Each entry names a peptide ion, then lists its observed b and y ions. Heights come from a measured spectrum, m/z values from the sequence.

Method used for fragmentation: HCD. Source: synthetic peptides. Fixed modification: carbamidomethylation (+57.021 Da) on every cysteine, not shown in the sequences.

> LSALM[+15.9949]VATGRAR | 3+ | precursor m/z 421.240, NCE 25
175.119  2.00 y1;
201.123  10.00 b2;
272.160  2.00 b3;
316.185  2.00 y6^2+;
365.720  5.00 y7^2+;
439.237  15.00 y8^2+;
495.779  17.00 y9^2+;
531.298  64.01 y10^2+;
574.814  100.00 y11^2+;
631.363  3.00 y6

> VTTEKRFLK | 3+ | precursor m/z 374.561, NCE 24
147.113  2.00 y1;
201.123  6.00 b2;
346.234  4.00 y5^2+;
410.756  3.00 y6^2+;
461.279  46.00 y7^2+;
511.803  100.00 y8^2+;
691.461  2.00 y5;
820.504  2.00 y6

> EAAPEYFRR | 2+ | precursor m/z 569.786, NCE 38
175.119  62.01 y1;
201.087  68.99 b2;
272.124  7.00 b3;
321.180  28.00 y4^2+;
331.220  3.00 y2;
385.701  3.00 y5^2+;
434.227  100.00 y6^2+;
469.746  34.01 y7^2+;
478.288  6.00 y3;
505.264  28.00 y8^2+;
641.352  12.00 y4;
770.394  9.00 y5;
867.447  33.01 y6;
938.484  5.00 y7;
964.452  7.00 b8;
1009.521  2.00 y8

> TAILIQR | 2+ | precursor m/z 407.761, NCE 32
173.092  41.99 b2;
175.119  23.00 y1;
286.176  8.00 b3;
303.178  11.00 y2;
416.262  54.00 y3;
529.346  100.00 y4;
642.430  70.02 y5;
713.467  9.00 y6

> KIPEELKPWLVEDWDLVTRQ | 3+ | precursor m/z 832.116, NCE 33
147.076  25.00 y1;
242.186  100.00 b2;
303.178  18.75 y2;
404.225  50.00 y3;
503.294  43.75 y4;
597.324  74.98 b5;
616.378  87.49 y5;
710.408  12.50 b6;
731.405  62.47 y6;
828.923  12.50 y13^2+;
892.970  18.75 y14^2+;
917.484  62.47 y7;
1014.033  6.25 y16^2+;
1032.511  43.75 y8;
1078.555  6.25 y17^2+;
1127.081  87.49 y18^2+;
1161.553  56.25 y9;
1260.622  31.24 y10;
1373.706  6.25 y11

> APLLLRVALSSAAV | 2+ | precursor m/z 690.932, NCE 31
169.097  27.00 b2;
282.181  58.98 b3;
395.265  62.01 b4;
508.349  38.99 b5;
655.414  5.00 y13^2+;
873.515  100.00 y9;
986.599  64.99 y10;
1099.683  24.00 y11;
1212.767  11.00 y12

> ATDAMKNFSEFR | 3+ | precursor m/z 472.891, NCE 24
173.092  16.00 b2;
175.119  1.00 y1;
288.119  4.00 b3;
322.187  8.00 y2;
343.169  1.00 y5^2+;
359.156  2.00 b4;
451.230  7.00 y3;
464.238  7.00 y7^2+;
529.758  12.00 y8^2+;
538.262  13.00 y4;
565.277  21.00 y9^2+;
622.790  100.00 y10^2+;
673.314  21.00 y11^2+;
685.330  6.00 y5;
732.334  3.00 b7;
799.373  12.00 y6;
927.468  4.00 y7

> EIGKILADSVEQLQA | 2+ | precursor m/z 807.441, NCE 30
218.114  100.00 y2;
243.134  17.65 b2;
331.198  41.19 y3;
428.250  17.65 b4;
459.256  17.65 y4;
541.334  47.07 b5;
578.316  29.42 b11^2+;
588.299  5.88 y5;
642.346  23.54 b12^2+;
654.419  47.07 b6;
698.888  5.88 b13^2+;
725.456  23.54 b7;
840.483  29.42 b8;
927.515  29.42 b9;
1026.583  52.93 b10;
1155.626  58.84 b11;
1283.684  52.93 b12;
1396.768  23.54 b13

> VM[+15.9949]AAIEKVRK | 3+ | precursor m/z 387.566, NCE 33
147.113  6.00 y1;
247.111  12.00 b2;
265.692  6.00 y4^2+;
303.214  15.00 y2;
318.148  9.00 b3;
330.214  7.00 y5^2+;
386.756  25.00 y6^2+;
389.185  9.00 b4;
402.282  58.01 y3;
422.274  28.00 y7^2+;
457.793  35.01 y8^2+;
530.377  50.98 y4;
531.310  38.99 y9^2+;
659.420  100.00 y5;
772.504  58.01 y6;
843.541  42.99 y7;
914.578  13.00 y8

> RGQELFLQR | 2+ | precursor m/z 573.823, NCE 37
175.119  100.00 y1;
214.130  3.00 b2;
292.661  4.00 b5^2+;
303.178  8.00 y2;
342.188  4.00 b3;
366.195  3.00 b6^2+;
416.262  9.00 y3;
471.231  38.99 b4;
563.330  14.00 y4;
584.315  40.99 b5;
676.414  28.00 y5;
731.383  64.01 b6;
805.457  13.00 y6;
844.468  38.99 b7;
933.515  13.00 y7;
972.526  23.00 b8;
990.537  45.00 y8

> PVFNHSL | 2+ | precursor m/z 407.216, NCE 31
110.071  100.00 H immonium;
132.102  40.99 y1;
197.128  66.99 b2;
219.134  28.00 y2;
298.153  27.00 b5^2+;
356.193  81.01 y3;
458.240  20.00 b4;
470.236  34.01 y4;
617.304  49.00 y5